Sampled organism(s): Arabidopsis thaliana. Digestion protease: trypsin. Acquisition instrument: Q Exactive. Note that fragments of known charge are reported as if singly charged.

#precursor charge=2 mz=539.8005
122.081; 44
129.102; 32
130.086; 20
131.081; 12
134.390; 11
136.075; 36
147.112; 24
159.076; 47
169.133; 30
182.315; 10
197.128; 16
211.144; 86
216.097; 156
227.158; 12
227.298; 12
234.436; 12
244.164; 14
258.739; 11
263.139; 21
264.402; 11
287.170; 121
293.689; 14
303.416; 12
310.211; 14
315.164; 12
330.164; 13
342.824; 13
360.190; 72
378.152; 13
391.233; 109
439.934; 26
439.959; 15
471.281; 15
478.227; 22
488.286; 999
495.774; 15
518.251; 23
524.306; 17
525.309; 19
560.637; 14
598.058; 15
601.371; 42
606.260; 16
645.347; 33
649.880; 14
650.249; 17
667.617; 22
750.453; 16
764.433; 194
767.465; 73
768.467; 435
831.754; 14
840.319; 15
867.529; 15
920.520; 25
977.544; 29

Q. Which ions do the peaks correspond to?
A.
y1-H2O	129.102
y1-NH3	130.086
a2	131.081
immonium Y	136.075
y1	147.112
b2	159.076
int. IP	211.144
b3	216.097
int. VY	263.139
a4	287.170
b4	315.164
y3	391.233
b5	478.227
y4	488.286
y5	601.371
y6	764.433
y8	920.520
y9	977.544

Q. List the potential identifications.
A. TGGVYIPPFK
Est. probability: 99%
Close rivals: none in contention

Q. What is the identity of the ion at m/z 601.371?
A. For m/z 601.371, the assignment is y5: the last 5 residues (IPPFK), charge 1+.

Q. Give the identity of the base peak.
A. What appears at m/z 488.286 is y4, namely the last 4 residues (PPFK), charge 1+.

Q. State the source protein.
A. At1g80930/F23A5_23 (At1g80930, Q9SAG7), residues 329 to 338 (not unique: other genes encoding it, 2).